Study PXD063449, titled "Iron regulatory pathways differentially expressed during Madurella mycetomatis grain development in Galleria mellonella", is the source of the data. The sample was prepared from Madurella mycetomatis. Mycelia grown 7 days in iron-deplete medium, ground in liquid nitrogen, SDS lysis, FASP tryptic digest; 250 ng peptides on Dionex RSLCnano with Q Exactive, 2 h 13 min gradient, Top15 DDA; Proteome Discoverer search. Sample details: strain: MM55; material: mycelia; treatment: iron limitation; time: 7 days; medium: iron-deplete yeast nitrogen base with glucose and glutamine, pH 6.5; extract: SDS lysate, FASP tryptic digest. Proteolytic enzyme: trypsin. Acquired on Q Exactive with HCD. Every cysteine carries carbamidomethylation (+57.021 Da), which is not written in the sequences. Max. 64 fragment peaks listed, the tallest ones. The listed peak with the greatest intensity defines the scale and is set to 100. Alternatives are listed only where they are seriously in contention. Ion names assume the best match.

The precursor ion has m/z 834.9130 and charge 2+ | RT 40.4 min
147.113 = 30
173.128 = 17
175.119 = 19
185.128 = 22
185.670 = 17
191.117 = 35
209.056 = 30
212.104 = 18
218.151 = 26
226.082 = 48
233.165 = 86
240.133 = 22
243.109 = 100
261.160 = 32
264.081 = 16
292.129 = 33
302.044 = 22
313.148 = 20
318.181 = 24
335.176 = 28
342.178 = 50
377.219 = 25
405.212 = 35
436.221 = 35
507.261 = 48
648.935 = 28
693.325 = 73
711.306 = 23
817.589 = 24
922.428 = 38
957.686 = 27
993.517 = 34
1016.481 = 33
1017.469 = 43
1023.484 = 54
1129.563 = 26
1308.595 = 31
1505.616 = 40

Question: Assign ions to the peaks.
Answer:
147.113	y1+
233.165	a2+
261.160	b2+
292.129	internal FGS
318.181	b3+
335.176	y3+
377.219	a4+
405.212	b4+
436.221	y4+
507.261	y5+
693.325	y7+
922.428	y9+
1023.484	y10+

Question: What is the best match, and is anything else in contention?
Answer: LFGSLQTTQGEATGMK, probability 99%

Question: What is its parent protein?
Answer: Beta-lactamase-like protein (MMYC01_202075, A0A175WB88), residues 205 to 220.

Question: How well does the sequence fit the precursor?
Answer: The error is -4.4 ppm relative to the theoretical m/z of 834.9167.

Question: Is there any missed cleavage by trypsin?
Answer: None.